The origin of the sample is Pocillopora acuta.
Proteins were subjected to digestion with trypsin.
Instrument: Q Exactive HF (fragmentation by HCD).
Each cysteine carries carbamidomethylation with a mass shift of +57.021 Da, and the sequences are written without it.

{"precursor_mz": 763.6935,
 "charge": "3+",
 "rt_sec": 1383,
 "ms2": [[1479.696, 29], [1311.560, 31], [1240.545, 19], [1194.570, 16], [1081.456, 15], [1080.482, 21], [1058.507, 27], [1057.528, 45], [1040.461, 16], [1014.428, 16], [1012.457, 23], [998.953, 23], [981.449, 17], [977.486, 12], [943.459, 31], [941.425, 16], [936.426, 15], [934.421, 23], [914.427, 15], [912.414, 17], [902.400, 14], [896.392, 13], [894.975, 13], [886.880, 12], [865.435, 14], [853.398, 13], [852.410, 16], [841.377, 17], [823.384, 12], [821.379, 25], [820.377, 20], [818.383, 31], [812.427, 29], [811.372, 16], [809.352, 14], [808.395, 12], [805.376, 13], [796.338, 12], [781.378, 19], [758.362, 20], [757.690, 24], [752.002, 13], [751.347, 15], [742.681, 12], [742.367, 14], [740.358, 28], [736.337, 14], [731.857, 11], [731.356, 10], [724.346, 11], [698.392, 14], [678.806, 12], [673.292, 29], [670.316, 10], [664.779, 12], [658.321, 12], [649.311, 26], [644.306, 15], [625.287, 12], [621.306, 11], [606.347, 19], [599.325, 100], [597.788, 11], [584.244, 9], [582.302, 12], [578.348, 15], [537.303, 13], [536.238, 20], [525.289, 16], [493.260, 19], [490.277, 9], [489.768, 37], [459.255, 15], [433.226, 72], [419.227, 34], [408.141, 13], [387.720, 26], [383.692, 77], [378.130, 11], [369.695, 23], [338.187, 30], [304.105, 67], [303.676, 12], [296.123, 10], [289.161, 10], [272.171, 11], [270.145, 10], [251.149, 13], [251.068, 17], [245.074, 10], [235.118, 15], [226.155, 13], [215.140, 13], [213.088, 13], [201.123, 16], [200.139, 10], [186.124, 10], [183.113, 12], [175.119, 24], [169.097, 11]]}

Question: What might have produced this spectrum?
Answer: RQAHLCVLANNCDEAQYVK (confidence 0.90)

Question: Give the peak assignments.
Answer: 303.676 is b5++ | 383.692 is b6++ | 433.226 is b7++ | 489.768 is b8++ | 493.260 is b4 | 525.289 is b9++ | 537.303 is y4 | 578.348 is a5 | 582.302 is b10++ | 606.347 is b5 | 757.690 is precursor-H2O+++ | 841.377 is b14++ | 852.410 is y7 | 865.435 is b7 | 1311.560 is y11
Another precursor seems to contribute: KYEDICPSTHNMNVPNVNR, charge 3, m/z 763.36; its peaks: 175.119 is y1 | 289.161 is y2 | 599.325 is y5 | 698.392 is y6 | 809.352 is b6 | 1194.570 is y10